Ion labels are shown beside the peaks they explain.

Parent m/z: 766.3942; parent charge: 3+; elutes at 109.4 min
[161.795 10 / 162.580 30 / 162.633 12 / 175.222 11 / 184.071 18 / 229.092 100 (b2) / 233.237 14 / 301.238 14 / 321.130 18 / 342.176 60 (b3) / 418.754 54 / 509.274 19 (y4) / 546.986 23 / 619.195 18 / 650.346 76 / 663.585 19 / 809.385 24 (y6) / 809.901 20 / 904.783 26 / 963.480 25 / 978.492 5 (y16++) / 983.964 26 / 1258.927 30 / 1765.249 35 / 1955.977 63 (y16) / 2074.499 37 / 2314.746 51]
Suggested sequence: NNLVEQHIQDVVVHYTFNK
Conf.: weak, 60%
Other contenders: none

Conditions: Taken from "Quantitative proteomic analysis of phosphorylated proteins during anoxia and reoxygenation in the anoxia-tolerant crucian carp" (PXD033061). Sample: Carassius carassius. The digestion used trypsin. The instrument was Q Exactive.